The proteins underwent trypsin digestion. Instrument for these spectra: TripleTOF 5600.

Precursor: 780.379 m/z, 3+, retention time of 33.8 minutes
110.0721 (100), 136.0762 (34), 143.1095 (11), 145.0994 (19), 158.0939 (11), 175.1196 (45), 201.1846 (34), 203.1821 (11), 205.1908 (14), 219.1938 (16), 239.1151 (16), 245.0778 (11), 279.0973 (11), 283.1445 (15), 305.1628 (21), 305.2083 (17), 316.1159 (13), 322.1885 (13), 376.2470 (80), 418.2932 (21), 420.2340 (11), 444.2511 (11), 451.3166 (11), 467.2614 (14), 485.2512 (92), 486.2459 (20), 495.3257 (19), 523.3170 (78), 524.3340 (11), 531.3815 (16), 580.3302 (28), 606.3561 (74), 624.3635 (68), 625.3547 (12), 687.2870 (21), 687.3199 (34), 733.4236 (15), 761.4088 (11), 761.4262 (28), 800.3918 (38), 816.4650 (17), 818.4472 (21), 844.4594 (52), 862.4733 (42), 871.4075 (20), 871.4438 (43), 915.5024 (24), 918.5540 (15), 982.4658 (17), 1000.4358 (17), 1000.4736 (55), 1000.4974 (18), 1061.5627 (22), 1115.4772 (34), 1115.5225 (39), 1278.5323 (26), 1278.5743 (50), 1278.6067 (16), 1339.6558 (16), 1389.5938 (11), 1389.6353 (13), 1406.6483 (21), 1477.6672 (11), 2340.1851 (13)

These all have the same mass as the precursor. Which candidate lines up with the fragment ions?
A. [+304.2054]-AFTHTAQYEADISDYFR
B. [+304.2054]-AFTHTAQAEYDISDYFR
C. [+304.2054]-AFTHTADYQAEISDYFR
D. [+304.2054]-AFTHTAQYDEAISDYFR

D, namely [+304.2054]-AFTHTAQYDEAISDYFR. Totals of matched b and y ions: 16 for A, 15 for B, 15 for C and 19 for D.

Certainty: 0.99
Ions assigned:
- 110.0721: immonium H
- 136.0762: immonium Y
- 158.0939: y1-NH3
- 175.1196: y1
- 239.1151: int(TH)
- 245.0778: int(DE)
- 279.0973: int(YD)
- 305.1628: y2-NH3
- 316.1159: int(DEA)
- 322.1885: y2
- 376.2470: b1
- 467.2614: b6++
- 485.2512: y3
- 495.3257: a2
- 523.3170: b2
- 606.3561: b3-H2O
- 624.3635: b3
- 687.3199: y5
- 761.4262: b4
- 800.3918: y6
- 844.4594: b5-H2O
- 862.4733: b5
- 871.4438: y7
- 915.5024: b6-H2O
- 982.4658: y8-H2O
- 1000.4736: y8
- 1061.5627: b7
- 1115.5225: y9
- 1278.5743: y10
- 1339.6558: b9
- 1389.5938: y11-NH3
- 1406.6483: y11
- 1477.6672: y12